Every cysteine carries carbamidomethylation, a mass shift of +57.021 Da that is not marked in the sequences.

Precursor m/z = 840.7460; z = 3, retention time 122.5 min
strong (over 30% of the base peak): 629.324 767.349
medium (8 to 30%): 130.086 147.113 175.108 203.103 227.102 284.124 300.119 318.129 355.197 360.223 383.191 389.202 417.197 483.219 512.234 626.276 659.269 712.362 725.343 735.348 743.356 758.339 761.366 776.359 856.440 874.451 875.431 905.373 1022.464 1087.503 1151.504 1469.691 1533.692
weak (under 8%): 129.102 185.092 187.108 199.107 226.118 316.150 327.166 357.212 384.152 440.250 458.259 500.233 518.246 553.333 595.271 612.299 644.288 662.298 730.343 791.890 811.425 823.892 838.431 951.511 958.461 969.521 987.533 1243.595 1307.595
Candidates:
#1 TTDVTGSVILPEGVEM(ox)VM(ox)PGDNVK 99%
PTMs: oxidation on M16 and oxidation on M18; Formula: C106H178N26O40S2; Calculated mass: 2519.2135 Da; Mass error: +1.1 ppm; Bond coverage: 16 of 23
Peaks accounted for: y1-H2O = 129.102; y1-NH3 = 130.086; y1 = 147.113; a2 = 175.108; b2-H2O = 185.092; internal-SV = 187.108; internal-PE-CO = 199.107; b2 = 203.103; internal-PE = 227.102; internal-PEG = 284.124; b3-H2O = 300.119; internal-TDV = 316.150; b3 = 318.129; internal-GSVI = 357.212; y3 = 360.223; internal-PEGV = 383.191; internal-PGDN = 384.152; a4 = 389.202; b4 = 417.197; internal-PGDNV = 483.219; b5-H2O = 500.233; internal-PEGVE = 512.234; b5 = 518.246; y6-NH3 = 612.299; y6 = 629.324; b7-H2O = 644.288; internal-PEGVEM(ox) = 659.269; b7 = 662.298; y7-CH4SO = 712.362; y14-CH4SO(2+) = 735.348; b8-H2O = 743.356; b8 = 761.366; y14(2+) = 767.349; y7 = 776.359; y15-CH4SO(2+) = 791.890; y8-CH4SO = 811.425; y15(2+) = 823.892; b9-H2O = 856.440; b9 = 874.451; y8 = 875.431; y9-CH4SO = 958.461; b10-H2O = 969.521; b10 = 987.533; y9 = 1022.464; y10-CH4SO = 1087.503; y10 = 1151.504; y12-CH4SO = 1243.595; y12 = 1307.595; y14-CH4SO = 1469.691; y14 = 1533.692

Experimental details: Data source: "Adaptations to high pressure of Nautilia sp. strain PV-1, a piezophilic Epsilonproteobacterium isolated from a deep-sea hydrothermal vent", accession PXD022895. Taxonomy: Nautilia sp. PV-1. Sample details: strain: PV-1; material: cells; genome: NZ_CP026530. The digestion used trypsin. Source instrument: Q Exactive HF.